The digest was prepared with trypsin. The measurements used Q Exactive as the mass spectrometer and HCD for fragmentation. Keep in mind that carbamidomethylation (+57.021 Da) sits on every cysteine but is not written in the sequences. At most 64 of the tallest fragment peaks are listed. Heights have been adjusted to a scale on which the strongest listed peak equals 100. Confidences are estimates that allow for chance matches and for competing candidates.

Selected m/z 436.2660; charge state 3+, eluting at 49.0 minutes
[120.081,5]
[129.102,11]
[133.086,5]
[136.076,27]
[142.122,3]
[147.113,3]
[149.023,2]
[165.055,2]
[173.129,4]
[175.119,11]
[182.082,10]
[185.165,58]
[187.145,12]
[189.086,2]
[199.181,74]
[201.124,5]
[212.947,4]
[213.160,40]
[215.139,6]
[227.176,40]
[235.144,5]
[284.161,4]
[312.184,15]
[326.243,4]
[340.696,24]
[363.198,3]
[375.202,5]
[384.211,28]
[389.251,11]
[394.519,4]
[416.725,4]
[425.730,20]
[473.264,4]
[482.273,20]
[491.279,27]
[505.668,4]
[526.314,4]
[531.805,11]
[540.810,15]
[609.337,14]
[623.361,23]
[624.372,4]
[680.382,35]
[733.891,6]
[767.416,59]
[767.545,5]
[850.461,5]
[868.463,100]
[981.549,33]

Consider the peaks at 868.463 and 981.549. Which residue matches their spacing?
The distance between the peaks is 113.086, which fits the residue mass of leucine or isoleucine (L/I), 113.084.

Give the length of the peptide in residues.
The peptide is 12 residues long.

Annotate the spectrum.
y8 at 868.463 | a2 at 199.181 | y7 at 767.416 | internal LV-CO at 185.165 | b2 at 227.176 | internal LV at 213.160 | y6 at 680.382 | y9 at 981.549 | y7^2+ at 384.211 | y9^2+ at 491.279 | y6^2+ at 340.696 | y5 at 623.361 | y9-H2O^2+ at 482.273 | y8-H2O^2+ at 425.730 | y5^2+ at 312.184 | y10^2+ at 540.810 | internal LT-CO at 187.145 | y10-H2O^2+ at 531.805 | y1 at 175.119 | y3 at 389.251 | internal LT at 215.139 | y8-H2O at 850.461 | y7-H2O^2+ at 375.202 | b3 at 326.243 | y4 at 526.314 | internal TS at 189.086

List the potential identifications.
ILVLTSGPHTIR
Estimated probability: 99%

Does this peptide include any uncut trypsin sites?
None.